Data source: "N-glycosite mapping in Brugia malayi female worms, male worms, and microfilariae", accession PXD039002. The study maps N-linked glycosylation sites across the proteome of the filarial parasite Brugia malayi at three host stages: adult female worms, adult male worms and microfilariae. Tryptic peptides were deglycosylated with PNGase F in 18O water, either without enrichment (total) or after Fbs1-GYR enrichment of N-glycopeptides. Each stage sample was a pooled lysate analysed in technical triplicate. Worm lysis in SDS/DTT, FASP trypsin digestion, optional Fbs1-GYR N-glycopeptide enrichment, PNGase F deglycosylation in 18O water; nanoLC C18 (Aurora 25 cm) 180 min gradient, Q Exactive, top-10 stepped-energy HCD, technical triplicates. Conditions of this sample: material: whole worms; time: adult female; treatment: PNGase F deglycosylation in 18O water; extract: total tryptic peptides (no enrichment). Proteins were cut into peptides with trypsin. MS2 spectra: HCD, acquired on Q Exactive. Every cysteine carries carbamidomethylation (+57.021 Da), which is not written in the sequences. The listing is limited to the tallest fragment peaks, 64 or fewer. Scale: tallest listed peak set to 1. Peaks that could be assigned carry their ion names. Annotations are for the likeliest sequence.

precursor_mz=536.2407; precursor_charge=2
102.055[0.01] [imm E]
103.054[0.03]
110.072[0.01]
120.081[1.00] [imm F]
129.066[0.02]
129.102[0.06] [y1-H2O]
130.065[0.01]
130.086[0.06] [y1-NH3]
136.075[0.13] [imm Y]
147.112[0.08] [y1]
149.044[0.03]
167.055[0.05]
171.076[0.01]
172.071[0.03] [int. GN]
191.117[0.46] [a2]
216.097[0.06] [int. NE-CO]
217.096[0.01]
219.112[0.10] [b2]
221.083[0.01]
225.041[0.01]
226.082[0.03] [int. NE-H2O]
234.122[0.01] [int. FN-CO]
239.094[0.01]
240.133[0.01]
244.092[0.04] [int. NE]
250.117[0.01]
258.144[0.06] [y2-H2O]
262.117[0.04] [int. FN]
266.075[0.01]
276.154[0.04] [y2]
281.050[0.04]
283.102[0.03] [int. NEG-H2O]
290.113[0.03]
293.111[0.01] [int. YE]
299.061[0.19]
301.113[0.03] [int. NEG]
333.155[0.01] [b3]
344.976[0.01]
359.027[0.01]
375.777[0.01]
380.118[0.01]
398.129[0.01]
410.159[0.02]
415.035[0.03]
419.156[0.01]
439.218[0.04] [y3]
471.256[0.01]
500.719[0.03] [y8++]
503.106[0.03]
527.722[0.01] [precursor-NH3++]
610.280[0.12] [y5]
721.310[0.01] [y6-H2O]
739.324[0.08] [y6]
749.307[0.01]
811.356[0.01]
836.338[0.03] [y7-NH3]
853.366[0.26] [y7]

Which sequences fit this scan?
#1 AFNEGNYEK, probability 0.99

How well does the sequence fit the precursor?
The calculated m/z comes out at 536.2407, for an error of 0.0 ppm.

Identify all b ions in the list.
b2 and b3.

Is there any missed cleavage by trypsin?
No, none.

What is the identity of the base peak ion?
For m/z 120.081, the assignment is imm F: the immonium ion of phenylalanine.